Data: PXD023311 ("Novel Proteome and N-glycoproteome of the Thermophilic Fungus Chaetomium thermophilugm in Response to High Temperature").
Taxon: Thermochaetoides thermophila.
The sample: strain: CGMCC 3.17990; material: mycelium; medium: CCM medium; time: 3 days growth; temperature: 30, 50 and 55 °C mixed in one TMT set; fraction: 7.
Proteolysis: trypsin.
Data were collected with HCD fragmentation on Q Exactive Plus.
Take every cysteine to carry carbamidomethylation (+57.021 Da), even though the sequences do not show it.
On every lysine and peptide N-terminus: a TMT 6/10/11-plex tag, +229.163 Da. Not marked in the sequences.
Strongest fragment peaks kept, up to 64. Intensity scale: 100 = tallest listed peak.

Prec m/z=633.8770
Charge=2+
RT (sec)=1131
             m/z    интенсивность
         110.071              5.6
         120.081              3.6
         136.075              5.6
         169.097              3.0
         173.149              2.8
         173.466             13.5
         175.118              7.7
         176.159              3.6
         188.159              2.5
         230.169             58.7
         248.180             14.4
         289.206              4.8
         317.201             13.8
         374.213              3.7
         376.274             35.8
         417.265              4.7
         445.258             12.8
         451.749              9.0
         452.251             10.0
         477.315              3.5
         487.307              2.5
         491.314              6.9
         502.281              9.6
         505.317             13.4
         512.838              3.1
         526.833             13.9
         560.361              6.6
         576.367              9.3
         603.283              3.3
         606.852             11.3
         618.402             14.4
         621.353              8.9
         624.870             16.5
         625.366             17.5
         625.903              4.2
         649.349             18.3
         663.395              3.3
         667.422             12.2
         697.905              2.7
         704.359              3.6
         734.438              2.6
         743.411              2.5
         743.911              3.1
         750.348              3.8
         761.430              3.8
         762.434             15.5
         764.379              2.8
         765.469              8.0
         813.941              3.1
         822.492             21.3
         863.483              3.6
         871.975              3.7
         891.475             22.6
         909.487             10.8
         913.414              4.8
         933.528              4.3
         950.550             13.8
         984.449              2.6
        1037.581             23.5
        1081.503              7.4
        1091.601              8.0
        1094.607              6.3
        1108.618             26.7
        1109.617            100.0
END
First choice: SQGFLEK - 99%
PTMs: only the fixed ones; Calculated mass: 1265.7385 Da; Matched intensity: 46%; Backbone bonds with an ion: 6 of 6; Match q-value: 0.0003; From protein: Importin N-terminal domain-containing protein (CTHT_0022490, G0S4E1); Location: 350-356; Protein's organism: Chaetomium thermophilum; Stretches of unproven order: none
Assigned peaks: immonium F at 120.081; tag ion at 230.169; a1 at 289.206; b1 at 317.201; y1 at 376.274; a2 at 417.265; b2 at 445.258; y2-H2O at 487.307; b3 at 502.281; y2 at 505.317; y3 at 618.402; a4 at 621.353; precursor-H2O 2+ at 624.870; precursor-NH3 2+ at 625.366; b4 at 649.349; a5 at 734.438; b5 at 762.434; y4 at 765.469; y5 at 822.492; a6 at 863.483; b6 at 891.475; y6-NH3 at 933.528; y6 at 950.550